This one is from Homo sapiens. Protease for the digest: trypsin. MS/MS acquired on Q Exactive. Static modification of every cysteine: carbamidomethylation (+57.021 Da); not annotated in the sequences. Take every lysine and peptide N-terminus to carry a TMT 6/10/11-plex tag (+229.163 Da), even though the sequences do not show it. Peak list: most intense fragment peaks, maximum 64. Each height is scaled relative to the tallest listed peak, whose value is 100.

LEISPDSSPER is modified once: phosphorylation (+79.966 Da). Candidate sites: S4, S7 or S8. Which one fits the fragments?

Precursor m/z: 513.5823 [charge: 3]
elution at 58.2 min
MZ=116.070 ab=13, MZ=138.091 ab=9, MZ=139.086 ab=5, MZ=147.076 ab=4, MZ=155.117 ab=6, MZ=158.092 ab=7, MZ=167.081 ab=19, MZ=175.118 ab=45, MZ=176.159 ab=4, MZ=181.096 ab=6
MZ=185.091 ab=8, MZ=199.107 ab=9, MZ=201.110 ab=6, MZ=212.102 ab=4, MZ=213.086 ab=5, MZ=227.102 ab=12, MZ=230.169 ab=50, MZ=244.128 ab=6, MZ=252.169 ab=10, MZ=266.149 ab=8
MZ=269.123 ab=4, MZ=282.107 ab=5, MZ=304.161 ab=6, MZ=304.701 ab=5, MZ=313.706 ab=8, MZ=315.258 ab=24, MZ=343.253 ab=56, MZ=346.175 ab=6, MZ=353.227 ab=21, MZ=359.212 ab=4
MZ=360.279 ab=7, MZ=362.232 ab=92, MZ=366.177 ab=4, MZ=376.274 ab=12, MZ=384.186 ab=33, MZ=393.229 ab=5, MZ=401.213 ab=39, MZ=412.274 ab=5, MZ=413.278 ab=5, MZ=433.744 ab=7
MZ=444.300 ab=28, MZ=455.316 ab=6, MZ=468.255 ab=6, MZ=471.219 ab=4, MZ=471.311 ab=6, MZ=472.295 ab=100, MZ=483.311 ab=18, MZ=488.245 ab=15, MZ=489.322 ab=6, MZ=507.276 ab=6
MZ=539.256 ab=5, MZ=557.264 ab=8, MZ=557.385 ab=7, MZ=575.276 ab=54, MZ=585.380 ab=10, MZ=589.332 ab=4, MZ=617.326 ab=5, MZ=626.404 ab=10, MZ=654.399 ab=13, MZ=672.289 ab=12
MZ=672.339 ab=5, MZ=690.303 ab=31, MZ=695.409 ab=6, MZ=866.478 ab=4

It is on S4, making the peptide LEIS(ph)PDSSPER. When tested against y5 at 575.276 and y6 at 690.303, the placement at S4 holds and the placement at S7 does not. y4 at 488.245, y5 at 575.276 and y6 at 690.303 will fit S4 but will not fit S8.

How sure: very strong
Ion assignments: 472.295 (b2); 343.253 (b1); 575.276 (y5); 230.169 (cleaved tag); 175.118 (y1); 401.213 (y3); 384.186 (y3-NH3); 690.303 (y6); 444.300 (a2); 315.258 (a1); 167.081 (int. SP-H2O); 488.245 (y4); 654.399 (b4-H3PO4); 672.289 (y6-H2O); 227.102 (int. PE); 585.380 (b3); 199.107 (int. PE-CO); 557.264 (y5-H2O); 185.091 (int. SP); 158.092 (y1-NH3); 557.385 (a3); 304.161 (y2); 201.110 (y3^2); 213.086 (int. PD); 866.478 (b6-H3PO4); 471.219 (y4-NH3)